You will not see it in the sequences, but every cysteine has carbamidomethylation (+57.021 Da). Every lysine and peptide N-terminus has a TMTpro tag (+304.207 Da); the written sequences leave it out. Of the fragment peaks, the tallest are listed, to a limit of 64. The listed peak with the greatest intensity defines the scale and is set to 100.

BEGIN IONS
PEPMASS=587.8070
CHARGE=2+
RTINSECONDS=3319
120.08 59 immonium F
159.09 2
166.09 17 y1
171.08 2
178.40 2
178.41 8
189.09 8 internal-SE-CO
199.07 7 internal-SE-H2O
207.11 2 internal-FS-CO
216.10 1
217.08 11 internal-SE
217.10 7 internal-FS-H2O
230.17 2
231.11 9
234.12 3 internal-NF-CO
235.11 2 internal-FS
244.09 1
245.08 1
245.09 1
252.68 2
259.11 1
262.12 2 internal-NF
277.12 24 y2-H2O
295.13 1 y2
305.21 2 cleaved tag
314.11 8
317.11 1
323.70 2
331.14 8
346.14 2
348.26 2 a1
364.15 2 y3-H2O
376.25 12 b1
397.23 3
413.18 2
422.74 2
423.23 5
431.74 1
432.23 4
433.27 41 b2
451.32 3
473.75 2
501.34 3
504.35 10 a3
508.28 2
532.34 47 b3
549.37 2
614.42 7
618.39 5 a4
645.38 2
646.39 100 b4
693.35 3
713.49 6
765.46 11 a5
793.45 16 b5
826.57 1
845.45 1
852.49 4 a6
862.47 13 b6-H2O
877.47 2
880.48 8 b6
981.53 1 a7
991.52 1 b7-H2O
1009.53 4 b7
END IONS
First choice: AGVNFSEF [0.99]
Matched intensity: 80%; Cleavages seen: 7 of 7; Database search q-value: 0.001; Protein: Programmed cell death protein 6 (PDCD6, O75340); Taxon: Homo sapiens

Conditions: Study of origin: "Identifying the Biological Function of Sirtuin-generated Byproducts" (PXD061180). Sampled organism(s): Homo sapiens. The sample: strain: HCT116; material: cell lysate; extract: soluble fraction after 48-58 °C heat gradient; multiplexed treatments: water control, O-acetyl-ADP-ribose, ADP-ribose, nicotinamide, NAD, AMP (1 mM each). Protein digestion was performed with trypsin. These are HCD spectra acquired on Orbitrap Fusion Lumos.